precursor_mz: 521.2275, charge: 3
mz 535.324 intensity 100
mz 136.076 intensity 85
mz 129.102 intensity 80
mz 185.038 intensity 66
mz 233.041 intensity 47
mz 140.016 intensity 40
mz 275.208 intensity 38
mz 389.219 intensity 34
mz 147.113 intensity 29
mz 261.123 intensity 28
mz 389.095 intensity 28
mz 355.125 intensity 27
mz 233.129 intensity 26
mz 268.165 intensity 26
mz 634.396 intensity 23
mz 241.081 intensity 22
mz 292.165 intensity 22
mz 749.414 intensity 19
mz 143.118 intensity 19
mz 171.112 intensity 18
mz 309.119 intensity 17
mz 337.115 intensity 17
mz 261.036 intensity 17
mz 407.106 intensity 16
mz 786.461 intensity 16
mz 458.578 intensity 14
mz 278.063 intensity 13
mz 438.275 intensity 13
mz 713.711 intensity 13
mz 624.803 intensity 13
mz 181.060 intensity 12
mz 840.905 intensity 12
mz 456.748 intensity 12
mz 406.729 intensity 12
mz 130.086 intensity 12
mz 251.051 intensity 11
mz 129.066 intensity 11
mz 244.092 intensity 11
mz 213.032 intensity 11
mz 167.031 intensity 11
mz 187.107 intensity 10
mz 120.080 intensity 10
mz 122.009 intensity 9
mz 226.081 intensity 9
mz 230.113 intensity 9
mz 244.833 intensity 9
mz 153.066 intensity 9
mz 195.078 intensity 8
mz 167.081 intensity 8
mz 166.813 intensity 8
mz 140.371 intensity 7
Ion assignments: 147.113 y1 +K | 275.208 y2 +K | 438.275 y3 +Y | 535.324 y4 +P | 268.165 y4++ | 634.396 y5 +V | 749.414 y6 +D | 456.748 y7++ +Y | 407.106 b3 +EC[Methylthio]Q | 129.102 y1-H2O | 130.086 y1-NH3 | 261.036 b2-H2O | 389.095 b3-H2O | 251.051 a2 | 389.219 internal PYK | 136.076 immonium Y
Candidate sequences: {"EC[Methylthio]QENYDVPYKK": "99%"}
Elemental formula: C67H100N16O23S2
Monoisotopic mass: 1560.6589 Da
Precursor mass error: +1.2 ppm
Explained intensity: 48%
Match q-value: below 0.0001
Source protein: Cathepsin B (LOC103512056, A0A1S4EF85)
Protein positions: 55-66
Taxon: Diaphorina citri

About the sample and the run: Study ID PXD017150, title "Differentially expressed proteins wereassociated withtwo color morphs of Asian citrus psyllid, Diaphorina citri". Organism(s): Diaphorina citri. Digestion of the proteins employed trypsin. The mass spectrometer was Q Exactive.